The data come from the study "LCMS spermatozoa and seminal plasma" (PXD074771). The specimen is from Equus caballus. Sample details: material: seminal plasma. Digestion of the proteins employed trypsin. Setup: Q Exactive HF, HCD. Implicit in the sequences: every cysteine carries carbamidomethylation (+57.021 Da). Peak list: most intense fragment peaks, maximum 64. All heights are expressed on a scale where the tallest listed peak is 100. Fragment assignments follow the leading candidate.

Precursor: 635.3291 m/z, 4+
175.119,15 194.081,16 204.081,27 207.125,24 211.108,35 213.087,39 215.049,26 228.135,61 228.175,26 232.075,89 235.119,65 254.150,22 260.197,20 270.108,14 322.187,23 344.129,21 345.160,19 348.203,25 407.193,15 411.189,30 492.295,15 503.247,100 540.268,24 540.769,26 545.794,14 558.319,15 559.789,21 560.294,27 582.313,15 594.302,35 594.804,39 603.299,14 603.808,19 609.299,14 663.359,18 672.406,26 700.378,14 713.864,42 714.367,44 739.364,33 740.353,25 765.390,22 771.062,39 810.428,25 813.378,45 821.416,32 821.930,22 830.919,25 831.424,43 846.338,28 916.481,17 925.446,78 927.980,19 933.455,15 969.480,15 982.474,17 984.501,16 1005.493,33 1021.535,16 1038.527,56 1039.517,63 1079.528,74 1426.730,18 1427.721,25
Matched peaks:
mz,ion
211.108,b2-NH3
228.135,b2
260.197,y2
771.062,y20 3+
927.980,y16 2+
969.480,y8
Possible identities: {"VQPDMLNVHLLAHTHDDVGWLK": 0.90}
Calculated mass: 2537.2849 Da
Share of listed intensity explained: 10%
Bond coverage: 4 of 21
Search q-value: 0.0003
Measured neutral mass: 2537.287 Da